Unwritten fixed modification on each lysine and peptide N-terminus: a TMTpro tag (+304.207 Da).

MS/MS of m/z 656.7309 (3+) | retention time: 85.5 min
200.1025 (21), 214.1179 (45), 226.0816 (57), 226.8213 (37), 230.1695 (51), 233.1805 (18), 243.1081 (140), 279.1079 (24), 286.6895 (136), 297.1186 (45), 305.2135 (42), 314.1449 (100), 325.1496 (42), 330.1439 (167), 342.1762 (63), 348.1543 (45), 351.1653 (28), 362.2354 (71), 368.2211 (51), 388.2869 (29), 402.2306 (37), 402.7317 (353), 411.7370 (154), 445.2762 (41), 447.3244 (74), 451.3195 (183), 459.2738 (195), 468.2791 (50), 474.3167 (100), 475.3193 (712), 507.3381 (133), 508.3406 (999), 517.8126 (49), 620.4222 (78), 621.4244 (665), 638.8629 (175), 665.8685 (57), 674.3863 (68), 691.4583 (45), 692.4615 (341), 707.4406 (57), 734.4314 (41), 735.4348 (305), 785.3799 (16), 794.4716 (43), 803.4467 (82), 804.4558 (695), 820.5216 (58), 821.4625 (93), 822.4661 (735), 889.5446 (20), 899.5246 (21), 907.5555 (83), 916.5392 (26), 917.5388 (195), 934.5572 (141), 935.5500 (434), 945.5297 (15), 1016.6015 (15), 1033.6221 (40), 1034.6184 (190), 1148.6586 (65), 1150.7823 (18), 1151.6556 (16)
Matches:
1) GLPYSIVNQALGK (prob. 0.99)
PTMs: only the fixed ones | Elemental formula: C78[13C]14H152N18[15N]4O24 | Bond coverage: 11 of 12 | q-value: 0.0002 | Residues the ladder does not order: P3-Y4
Marked peaks: 200.1025 -> internal QA, 214.1179 -> internal VN, 243.1081 -> internal NQ, 305.2135 -> intact tag, 314.1449 -> internal NQA, 330.1439 -> internal PYS-H2O, 342.1762 -> internal VNQ, 348.1543 -> internal PYS, 362.2354 -> b1+, 447.3244 -> a2+, 451.3195 -> y1+, 459.2738 -> y6-NH3++, 475.3193 -> b2+, 508.3406 -> y2+, 621.4244 -> y3+, 692.4615 -> y4+, 707.4406 -> a4+, 735.4348 -> b4+, 794.4716 -> a5+, 804.4558 -> b5-H2O+, 820.5216 -> y5+, 822.4661 -> b5+, 907.5555 -> a6+, 917.5388 -> b6-H2O+, 934.5572 -> y6+, 935.5500 -> b6+, 1016.6015 -> b7-H2O+, 1033.6221 -> y7+, 1034.6184 -> b7+, 1148.6586 -> b8+

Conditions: Proteins were cut into peptides with trypsin. Run on Orbitrap Fusion Lumos.